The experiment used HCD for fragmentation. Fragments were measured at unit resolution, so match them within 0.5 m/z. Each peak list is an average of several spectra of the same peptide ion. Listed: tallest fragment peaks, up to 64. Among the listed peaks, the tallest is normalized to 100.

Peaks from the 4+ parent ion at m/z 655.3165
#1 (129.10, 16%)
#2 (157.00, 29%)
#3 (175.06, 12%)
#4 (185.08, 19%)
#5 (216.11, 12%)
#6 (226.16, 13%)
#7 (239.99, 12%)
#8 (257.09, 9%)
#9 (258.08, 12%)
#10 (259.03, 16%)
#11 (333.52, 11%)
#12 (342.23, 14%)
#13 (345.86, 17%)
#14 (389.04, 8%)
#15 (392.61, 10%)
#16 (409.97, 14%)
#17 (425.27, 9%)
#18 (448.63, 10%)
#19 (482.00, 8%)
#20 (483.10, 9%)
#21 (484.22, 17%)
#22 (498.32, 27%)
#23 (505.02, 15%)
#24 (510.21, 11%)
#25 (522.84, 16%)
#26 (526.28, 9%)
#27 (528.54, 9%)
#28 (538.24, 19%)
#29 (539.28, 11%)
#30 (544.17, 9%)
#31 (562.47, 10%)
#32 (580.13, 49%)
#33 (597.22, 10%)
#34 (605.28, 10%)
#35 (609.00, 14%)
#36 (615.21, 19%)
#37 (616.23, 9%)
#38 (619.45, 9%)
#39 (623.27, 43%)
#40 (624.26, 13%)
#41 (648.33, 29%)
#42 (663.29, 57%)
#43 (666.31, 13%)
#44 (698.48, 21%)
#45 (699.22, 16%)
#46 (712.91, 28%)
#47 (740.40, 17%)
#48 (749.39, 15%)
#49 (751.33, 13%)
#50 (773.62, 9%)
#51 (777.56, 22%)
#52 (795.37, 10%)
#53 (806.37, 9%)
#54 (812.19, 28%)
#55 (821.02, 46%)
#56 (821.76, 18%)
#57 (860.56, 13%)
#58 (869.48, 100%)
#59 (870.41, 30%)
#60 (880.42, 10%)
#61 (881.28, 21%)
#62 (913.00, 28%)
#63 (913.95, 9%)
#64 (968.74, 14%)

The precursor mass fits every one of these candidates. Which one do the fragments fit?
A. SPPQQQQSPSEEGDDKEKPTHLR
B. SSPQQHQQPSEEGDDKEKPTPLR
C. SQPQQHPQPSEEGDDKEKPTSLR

SPPQQQQSPSEEGDDKEKPTHLR, option A. b and y ions matched: 24 for A, 10 for B and 6 for C.

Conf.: 99%
Identified fragments:
- 175.06: y1
- 425.27: y3
- 526.28: y4
- 623.27: y5
- 751.33: y6
- 880.42: y7
- 562.47: y9^2
- 712.91: y12^2
- 777.56: y13^2
- 821.02: y14^2
- 869.48: y15^2
- 580.13: y15^3
- 913.00: y16^2
- 185.08: b2
- 538.24: b5
- 666.31: b6
- 881.28: b8
- 605.28: y5-18
- 157.00: a2 or y1-18
- 648.33: y11^2 or b6-18
- 624.26: y5 13C